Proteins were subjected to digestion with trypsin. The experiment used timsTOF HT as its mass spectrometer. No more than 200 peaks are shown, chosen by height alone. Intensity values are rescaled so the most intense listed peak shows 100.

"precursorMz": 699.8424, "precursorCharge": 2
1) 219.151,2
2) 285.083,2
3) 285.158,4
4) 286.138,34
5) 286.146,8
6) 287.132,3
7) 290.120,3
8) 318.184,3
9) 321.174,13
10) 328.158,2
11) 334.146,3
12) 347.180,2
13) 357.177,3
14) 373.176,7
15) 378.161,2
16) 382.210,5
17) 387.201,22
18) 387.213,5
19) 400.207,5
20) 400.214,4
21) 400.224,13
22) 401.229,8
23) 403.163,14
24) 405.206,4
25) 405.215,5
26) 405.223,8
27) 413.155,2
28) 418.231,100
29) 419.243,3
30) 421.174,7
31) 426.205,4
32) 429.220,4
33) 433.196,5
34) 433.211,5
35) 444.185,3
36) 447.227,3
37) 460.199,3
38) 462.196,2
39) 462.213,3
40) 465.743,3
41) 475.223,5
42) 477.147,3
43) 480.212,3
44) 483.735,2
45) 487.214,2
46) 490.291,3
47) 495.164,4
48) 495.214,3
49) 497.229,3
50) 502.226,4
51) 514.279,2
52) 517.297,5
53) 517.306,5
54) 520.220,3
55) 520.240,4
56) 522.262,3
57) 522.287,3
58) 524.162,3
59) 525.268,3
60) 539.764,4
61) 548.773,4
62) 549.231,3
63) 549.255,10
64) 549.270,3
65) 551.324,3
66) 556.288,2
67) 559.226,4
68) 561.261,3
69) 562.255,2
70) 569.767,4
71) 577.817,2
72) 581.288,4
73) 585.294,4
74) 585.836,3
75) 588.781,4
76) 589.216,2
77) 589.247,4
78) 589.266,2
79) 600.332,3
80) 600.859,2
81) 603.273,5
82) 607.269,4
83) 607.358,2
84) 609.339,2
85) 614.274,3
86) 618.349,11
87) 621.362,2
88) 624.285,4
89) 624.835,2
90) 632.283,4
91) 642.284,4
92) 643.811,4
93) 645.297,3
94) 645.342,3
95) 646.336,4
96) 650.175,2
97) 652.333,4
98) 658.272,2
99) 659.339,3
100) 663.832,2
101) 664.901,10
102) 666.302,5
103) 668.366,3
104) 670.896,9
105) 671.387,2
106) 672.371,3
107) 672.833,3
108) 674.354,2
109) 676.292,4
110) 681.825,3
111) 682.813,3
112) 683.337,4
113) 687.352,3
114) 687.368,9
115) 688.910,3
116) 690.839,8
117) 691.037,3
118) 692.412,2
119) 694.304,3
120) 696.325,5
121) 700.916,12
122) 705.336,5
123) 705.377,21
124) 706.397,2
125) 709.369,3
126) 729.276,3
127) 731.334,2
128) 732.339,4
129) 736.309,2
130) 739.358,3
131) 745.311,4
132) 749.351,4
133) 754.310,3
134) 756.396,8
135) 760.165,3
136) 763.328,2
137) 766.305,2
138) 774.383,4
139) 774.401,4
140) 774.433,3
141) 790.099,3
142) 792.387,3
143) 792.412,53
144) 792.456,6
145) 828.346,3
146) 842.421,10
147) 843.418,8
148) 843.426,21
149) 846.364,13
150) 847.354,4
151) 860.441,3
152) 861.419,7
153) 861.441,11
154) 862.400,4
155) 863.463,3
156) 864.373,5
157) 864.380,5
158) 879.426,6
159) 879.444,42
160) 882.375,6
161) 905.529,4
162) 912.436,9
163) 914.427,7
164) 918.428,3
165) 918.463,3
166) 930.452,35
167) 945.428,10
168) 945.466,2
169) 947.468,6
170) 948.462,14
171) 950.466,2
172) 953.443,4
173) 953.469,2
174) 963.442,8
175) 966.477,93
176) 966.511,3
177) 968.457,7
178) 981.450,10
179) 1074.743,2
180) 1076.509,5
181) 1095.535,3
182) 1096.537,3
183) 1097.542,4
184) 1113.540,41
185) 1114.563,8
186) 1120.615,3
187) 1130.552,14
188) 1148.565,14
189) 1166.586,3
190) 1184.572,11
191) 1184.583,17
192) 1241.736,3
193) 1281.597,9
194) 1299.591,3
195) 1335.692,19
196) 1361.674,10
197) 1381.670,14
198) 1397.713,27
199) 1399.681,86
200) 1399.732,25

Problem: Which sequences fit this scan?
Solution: VDAFSSSSTVPSSK
Est. probability: 99%

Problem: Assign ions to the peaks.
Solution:
286.14  b3
321.17  y3
400.21  y4-H2O
405.22  a4
418.23  y4
421.17  internal DAFS
433.21  b4
475.22  y10-NH3++
483.74  y10++
502.23  b5-H2O
517.30  y5
520.24  b5
589.27  b6-H2O
600.33  y6-H2O
607.27  b6
618.35  y6
676.29  b7-H2O
687.37  y7-H2O
690.84  prec-H2O++
694.30  b7
705.38  y7
763.33  b8-H2O
774.40  y8-H2O
792.41  y8
861.44  y9-H2O
862.40  y9-NH3
864.37  b9-H2O
879.44  y9
882.38  b9
948.46  y10-H2O
963.44  b10-H2O
966.48  y10
981.45  b10
1095.54  y11-H2O
1096.54  y11-H2O isotope
1113.54  y11
1166.59  y12-H2O
1184.58  y12
1281.60  y13-H2O
1299.59  y13